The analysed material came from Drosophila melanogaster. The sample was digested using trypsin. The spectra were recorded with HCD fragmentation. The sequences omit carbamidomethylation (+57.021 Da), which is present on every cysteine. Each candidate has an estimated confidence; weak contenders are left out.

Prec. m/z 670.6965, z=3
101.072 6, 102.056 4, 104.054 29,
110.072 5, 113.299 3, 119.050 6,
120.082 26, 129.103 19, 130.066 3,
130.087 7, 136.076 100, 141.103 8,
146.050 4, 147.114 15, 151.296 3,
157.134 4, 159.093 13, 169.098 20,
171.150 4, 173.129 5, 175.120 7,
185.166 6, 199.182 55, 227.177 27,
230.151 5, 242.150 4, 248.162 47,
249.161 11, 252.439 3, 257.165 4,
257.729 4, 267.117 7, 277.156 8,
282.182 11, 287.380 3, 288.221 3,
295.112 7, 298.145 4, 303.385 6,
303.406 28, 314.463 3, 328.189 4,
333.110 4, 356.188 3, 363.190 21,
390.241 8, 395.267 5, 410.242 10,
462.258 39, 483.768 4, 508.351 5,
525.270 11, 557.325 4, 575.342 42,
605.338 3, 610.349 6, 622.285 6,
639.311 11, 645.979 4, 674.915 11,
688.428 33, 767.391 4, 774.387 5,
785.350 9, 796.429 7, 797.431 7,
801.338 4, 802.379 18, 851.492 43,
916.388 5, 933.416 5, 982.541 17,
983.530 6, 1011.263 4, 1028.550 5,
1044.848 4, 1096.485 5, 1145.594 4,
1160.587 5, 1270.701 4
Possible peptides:
  ILPALQDNYMYLIVDTK | confident, 99%
Elemental formula: C93H148N20O27S
Explained intensity: 69%
Cleavages seen: 12 of 16
Neutral mass: 2009.068 Da
Stretches of unproven order: P3-A4, Q6-N8
Ion assignments: 147.11 is y1, 248.16 is y2, 363.19 is y3, 462.26 is y4, 575.34 is y5, 688.43 is y6, 851.49 is y7, 982.54 is y8, 1145.59 is y9, 227.18 is b2, 395.27 is b4, 508.35 is b5, 1028.55 is b9, 129.10 is y1-H2O, 130.09 is y1-NH3, 230.15 is y2-H2O, 199.18 is a2, 141.10 is PA-CO internal, 169.10 is PA internal, 242.15 is LQ internal, 249.16 is YL-CO internal, 267.12 is YM-CO internal, 277.16 is YL internal, 282.18 is LPA internal, 295.11 is YM internal, 328.19 is IVD internal, 390.24 is YLI internal, 410.24 is PALQ internal, 525.27 is PALQD internal, 639.31 is PALQDN internal, 101.07 is immonium Q, 104.05 is immonium M, 136.08 is immonium Y